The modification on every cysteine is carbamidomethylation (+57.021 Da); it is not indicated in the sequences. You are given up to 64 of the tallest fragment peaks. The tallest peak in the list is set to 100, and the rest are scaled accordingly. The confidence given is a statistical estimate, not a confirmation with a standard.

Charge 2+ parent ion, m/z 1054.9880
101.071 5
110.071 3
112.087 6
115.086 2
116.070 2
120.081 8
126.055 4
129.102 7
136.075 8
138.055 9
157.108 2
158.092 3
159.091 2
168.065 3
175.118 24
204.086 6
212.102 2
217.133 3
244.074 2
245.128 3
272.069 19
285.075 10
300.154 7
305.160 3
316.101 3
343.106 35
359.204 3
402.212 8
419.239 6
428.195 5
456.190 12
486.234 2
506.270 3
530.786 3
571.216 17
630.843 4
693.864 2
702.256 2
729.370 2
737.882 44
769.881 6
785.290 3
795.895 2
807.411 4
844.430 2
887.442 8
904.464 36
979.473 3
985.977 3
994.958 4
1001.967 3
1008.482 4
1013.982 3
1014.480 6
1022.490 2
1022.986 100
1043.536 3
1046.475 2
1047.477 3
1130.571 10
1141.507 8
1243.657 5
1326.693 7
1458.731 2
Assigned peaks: [(175.12, "y1"), (419.24, "y3"), (506.27, "y4"), (807.41, "y7"), (904.46, "y8"), (530.79, "y9++"), (630.84, "y11++"), (769.88, "y13++"), (272.07, "b2"), (343.11, "b3"), (456.19, "b4"), (571.22, "b5"), (702.26, "b6"), (157.11, "y1-H2O"), (158.09, "y1-NH3"), (305.16, "y2-NH3"), (402.21, "y3-NH3"), (887.44, "y8-NH3"), (1043.54, "y9-NH3"), (1130.57, "y10-NH3"), (1243.66, "y11-NH3"), (737.88, "y13-CH4SO++"), (785.29, "b7-CH4SO"), (1141.51, "b10-CH4SO"), (244.07, "a2"), (428.20, "a4"), (1022.99, "precursor-CH4SO++"), (1046.48, "precursor-NH3++"), (217.13, "int(PF-CO)"), (245.13, "int(PF)"), (300.15, "int(ALD)"), (486.23, "int(PPGFS)"), (112.09, "Imm-R-NH3"), (120.08, "Imm-F")]
Assignment: CQ(-nh3)ALDMM(ox)ISRPPGFSPFR (65%) / CQ(-nh3)ALDM(ox)MISRPPGFSPFR (5%)

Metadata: The sample is from Rattus norvegicus. The sample: method: nanoLC-MS/MS, data-dependent acquisition, label-free. The digesting enzyme was trypsin.